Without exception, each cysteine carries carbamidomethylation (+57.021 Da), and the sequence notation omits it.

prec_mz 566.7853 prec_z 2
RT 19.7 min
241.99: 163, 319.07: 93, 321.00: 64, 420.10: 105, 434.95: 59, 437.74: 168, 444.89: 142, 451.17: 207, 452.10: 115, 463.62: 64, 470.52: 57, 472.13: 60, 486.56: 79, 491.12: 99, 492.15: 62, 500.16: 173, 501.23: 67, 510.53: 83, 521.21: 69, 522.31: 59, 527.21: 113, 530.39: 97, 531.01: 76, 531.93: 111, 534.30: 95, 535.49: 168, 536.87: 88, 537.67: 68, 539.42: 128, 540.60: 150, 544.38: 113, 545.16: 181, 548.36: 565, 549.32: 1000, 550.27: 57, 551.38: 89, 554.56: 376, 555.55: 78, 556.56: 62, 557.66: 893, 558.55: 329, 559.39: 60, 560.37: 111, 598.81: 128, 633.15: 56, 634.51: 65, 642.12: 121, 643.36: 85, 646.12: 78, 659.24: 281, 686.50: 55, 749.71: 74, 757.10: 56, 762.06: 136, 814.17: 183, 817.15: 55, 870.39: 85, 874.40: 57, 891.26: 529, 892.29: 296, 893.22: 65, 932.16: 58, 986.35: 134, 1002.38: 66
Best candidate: LQQ[Deamidated]EAAATGSR [0.99]
Chemical formula: C45H77N15O19 | Error: +3.6 ppm | Cleavages seen: 6 of 10 | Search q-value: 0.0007
Assignments:
b2	241.99
y3	319.07
y4	420.10
a4	472.13
y5	491.12
b4	500.16
b4 iso1	501.23
y6-NH3	545.16
prec-H2O++	557.66
y7	633.15
b6	642.12
y8	762.06
b8	814.17
y9	891.26
y9 iso1	892.29
y10-NH3	1002.38

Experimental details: Proteins were digested with trypsin. Which fragmentation method? CID. Fragment masses are of low resolution, good to about 0.5 m/z.